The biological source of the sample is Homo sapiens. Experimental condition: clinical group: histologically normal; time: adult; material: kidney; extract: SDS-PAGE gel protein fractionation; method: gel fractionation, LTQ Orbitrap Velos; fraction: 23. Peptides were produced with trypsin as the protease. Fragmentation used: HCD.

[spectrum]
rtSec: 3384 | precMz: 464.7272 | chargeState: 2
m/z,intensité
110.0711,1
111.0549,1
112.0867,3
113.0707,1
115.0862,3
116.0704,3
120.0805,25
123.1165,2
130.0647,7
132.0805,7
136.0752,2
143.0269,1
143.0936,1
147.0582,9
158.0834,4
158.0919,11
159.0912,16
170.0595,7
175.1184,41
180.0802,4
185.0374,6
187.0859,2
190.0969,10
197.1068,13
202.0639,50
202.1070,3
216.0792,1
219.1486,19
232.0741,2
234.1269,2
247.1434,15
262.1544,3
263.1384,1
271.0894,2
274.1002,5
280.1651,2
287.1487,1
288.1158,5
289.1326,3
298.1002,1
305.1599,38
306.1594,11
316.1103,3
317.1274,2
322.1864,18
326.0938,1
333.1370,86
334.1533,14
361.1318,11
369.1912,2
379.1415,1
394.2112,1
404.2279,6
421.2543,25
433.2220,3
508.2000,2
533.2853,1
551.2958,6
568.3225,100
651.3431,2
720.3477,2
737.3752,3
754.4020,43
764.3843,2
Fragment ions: 112.09 = immonium R-NH3, 120.08 = immonium F, 147.06 = a1, 158.09 = y1-NH3, 159.09 = immonium W, 175.12 = y1, 219.15 = internal FV-CO, 247.14 = internal FV, 305.16 = y2-NH3, 306.16 = internal WF-CO, 322.19 = y2, 333.14 = a2, 334.15 = internal WF, 361.13 = b2, 369.19 = y5-NH3 2+, 394.21 = internal FVF, 404.23 = y3-NH3, 421.25 = y3, 433.22 = internal WFV, 508.20 = b3, 551.30 = y4-NH3, 568.32 = y4, 737.38 = y5-NH3, 754.40 = y5
Proposed sequence: (carb)-MWFVFR, probability 0.99
Intensity explained: 74% | Backbone bonds with an ion: 5 of 5 | Protein: Aromatic-L-amino-acid decarboxylase (DDC, P20711) | Residues: 362-367 | Species: Homo sapiens | Residues whose order the peaks leave open: none